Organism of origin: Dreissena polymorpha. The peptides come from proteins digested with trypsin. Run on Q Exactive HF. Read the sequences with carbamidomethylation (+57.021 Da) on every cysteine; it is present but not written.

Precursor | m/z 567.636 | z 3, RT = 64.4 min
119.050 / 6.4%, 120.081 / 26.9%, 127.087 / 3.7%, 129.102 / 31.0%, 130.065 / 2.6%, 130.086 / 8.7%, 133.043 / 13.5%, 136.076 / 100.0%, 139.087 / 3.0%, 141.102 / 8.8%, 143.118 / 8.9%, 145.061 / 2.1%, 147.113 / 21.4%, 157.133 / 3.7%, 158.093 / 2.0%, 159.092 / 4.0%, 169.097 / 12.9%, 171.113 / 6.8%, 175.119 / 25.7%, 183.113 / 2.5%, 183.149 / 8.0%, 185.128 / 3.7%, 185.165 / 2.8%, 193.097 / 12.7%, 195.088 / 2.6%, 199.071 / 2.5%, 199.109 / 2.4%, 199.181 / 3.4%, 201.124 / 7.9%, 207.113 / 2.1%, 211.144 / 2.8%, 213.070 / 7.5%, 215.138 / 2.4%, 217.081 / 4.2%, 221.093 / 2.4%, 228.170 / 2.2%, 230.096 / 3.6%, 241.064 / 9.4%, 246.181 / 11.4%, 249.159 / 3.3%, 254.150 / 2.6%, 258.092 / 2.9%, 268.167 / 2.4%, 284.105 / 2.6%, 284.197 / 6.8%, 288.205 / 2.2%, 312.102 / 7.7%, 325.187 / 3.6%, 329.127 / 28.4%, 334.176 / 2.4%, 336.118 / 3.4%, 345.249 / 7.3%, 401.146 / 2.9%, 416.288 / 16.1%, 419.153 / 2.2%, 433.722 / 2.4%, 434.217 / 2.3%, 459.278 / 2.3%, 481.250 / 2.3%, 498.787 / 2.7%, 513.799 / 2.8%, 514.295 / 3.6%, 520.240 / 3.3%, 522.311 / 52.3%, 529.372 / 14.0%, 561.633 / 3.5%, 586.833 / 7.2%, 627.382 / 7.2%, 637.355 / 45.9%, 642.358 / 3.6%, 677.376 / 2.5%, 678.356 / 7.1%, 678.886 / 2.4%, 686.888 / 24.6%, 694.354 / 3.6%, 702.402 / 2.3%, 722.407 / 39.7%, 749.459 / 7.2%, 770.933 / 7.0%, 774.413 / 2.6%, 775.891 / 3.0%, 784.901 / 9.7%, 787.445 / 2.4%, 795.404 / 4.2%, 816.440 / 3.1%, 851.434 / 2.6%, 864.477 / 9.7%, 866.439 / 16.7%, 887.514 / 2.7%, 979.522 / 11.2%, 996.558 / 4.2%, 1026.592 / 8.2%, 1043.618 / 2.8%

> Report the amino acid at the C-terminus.
Arginine, written R.

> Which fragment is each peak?
y1	175.119
y4	459.278
y9	1043.618
y9^2	522.311
y10^2	586.833
y11^2	637.355
y12^2	686.888
y13^2	722.407
y14^2	770.933
y14^3	514.295
b2	258.092
b3	329.127
y1-NH3	158.093
y6-NH3	702.402
y7-NH3	816.440
y9-NH3	1026.592
y9-NH3^2	513.799
a1	133.043
a2	230.096
precursor-H2O^3	561.633
PAV internal	268.167
PLN internal	325.187
imm F	120.081

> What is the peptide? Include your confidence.
CPAVTEPLNFLAGRR
Certainty: high, 99%